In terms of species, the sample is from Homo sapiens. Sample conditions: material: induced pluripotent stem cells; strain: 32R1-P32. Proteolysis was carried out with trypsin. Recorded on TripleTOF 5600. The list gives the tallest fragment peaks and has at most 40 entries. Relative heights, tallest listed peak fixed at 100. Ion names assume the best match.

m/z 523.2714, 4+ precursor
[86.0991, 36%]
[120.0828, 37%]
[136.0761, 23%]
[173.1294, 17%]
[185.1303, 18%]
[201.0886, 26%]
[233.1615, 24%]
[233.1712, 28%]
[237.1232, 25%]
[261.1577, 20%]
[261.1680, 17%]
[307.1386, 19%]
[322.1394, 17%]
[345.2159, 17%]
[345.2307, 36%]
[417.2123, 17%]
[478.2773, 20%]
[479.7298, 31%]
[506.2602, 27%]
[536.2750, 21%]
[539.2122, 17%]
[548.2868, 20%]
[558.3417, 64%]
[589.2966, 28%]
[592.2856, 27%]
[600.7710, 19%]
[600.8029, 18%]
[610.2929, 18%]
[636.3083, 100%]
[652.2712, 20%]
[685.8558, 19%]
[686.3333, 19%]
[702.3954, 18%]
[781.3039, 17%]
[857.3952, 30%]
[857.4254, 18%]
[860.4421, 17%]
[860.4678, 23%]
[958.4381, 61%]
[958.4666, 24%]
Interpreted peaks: 86.0991 Imm-L/I; 136.0761 Imm-Y; 185.1303 b2; 201.0886 internal AE; 307.1386 y2; 322.1394 internal TYG; 479.7298 y8^2; 506.2602 b5; 536.2750 y9^2; 548.2868 y4; 592.2856 y10-NH3^2; 636.3083 y11^2; 702.3954 b7-H2O; 857.3952 y7; 958.4381 y8
Rank 1: LATYGITVAELTGDHQLC(cam)K
How sure: highly likely, 90%
PTMs: carbamidomethylation on C18
Chemical formula: C91H148N24O30S
Bonds covered: 8 of 18
Protein: U5 small nuclear ribonucleoprotein 200 kDa helicase (SNRNP200, O75643)
Position in protein: 559-577
Organism: Homo sapiens
Residues whose order the peaks leave open: L1-A2, T3-G5, I6-V8, A9-E10, G13-H15, Q16-L17, C18-K19